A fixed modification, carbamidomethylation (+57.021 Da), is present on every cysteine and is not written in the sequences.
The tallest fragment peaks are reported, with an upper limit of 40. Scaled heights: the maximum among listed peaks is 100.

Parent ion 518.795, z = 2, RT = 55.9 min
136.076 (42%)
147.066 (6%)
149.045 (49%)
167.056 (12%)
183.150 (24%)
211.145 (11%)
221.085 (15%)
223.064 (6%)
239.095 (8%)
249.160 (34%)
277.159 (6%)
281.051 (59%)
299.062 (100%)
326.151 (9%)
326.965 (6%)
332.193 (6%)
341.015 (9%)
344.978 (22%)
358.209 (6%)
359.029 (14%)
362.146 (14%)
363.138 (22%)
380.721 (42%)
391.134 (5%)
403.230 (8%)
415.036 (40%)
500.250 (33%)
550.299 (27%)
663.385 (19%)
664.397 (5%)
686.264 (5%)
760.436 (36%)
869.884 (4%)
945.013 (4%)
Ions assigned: y3 +QGK at 332.193; y4 +A at 403.230; y5 +F at 550.299; y6 +L at 663.385; y7 +P at 760.436; y7²⁺ at 380.721; b2 +LY at 277.159; a2 at 249.160; immonium Y at 136.076
Match: LYPLFAQGK
Match probability: 99%
Close rivals: none
Mods: none
Elemental formula: C51H77N11O12
Monoisotopic mass: 1035.5753 Da
Matched intensity: 31%
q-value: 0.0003
Source protein: Carboxylic ester hydrolase (AO090701000542, Q2U875)
Precursor neutral mass: 1035.575 Da
Residues whose order the peaks leave open: L1-Y2, Q7-K9

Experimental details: Species listed for the study: Lathyrus oleraceus and Aspergillus oryzae RIB40. Sample conditions: material: aqueous extract of colonized pea; time: 7 days; medium: whole yellow pea (solid-state fermentation). Proteins were digested with trypsin. Note that the instrument was Orbitrap Exploris 480.